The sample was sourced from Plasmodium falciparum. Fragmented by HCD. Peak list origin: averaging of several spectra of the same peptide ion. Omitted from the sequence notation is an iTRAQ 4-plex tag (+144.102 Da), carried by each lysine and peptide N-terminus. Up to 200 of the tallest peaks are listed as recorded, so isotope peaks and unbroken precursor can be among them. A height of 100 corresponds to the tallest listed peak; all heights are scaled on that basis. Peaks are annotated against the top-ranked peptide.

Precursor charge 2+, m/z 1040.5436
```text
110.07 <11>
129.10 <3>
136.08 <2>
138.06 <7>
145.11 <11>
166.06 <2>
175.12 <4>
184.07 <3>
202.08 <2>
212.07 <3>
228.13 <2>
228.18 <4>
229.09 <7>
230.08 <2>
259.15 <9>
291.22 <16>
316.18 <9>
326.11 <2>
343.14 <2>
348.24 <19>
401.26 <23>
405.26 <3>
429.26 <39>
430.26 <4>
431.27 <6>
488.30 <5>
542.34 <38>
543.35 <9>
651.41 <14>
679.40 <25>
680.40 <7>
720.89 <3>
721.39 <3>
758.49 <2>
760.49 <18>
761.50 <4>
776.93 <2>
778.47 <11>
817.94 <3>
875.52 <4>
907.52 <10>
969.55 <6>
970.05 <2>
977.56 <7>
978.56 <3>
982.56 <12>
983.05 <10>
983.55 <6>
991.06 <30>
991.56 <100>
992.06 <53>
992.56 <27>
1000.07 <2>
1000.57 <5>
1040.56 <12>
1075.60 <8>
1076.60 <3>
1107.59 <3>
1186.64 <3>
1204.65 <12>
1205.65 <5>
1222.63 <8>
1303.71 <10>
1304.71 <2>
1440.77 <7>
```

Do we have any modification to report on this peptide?
Affirmative: phosphorylation on T13.

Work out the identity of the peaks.
110.07 [imm(H)]; 145.11 [cleaved tag]; 259.15 [b1]; 291.22 [y1]; 316.18 [b2]; 348.24 [y2]; 401.26 [a3]; 429.26 [b3]; 430.26 [b3 isotope]; 431.27 [y3-H3PO4]; 488.30 [y4-H3PO4]; 542.34 [b4]; 543.35 [b4 isotope]; 651.41 [a5]; 679.40 [b5]; 680.40 [b5 isotope]; 720.89 [y11-H3PO4^2]; 721.39 [y11-H3PO4^2 isotope]; 760.49 [y5-H3PO4]; 761.50 [y5-H3PO4 isotope]; 778.47 [b6]; 817.94 [b13-H3PO4^2]; 875.52 [y6-H3PO4]; 907.52 [b7]; 991.56 [precursor-H3PO4^2]; 992.06 [precursor-H3PO4^2 isotope]; 992.56 [precursor-H3PO4^2 2nd isotope]; 1075.60 [y8-H3PO4]; 1076.60 [y8-H3PO4 isotope]; 1107.59 [b9]; 1222.63 [b10]; 1303.71 [y10-H3PO4]; 1304.71 [y10-H3PO4 isotope]; 1440.77 [y11-H3PO4]

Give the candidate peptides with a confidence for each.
{"NGILHVEAEDKGT(+79.97)GK": "99%"}

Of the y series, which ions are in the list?
y1 and y2.

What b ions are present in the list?
b1, b2, b3, b4, b5, b6, b7, b9 and b10.

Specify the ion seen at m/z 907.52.
Peak m/z 907.52 -> b7: the first 7 residues (NGILHVE), charge 1+.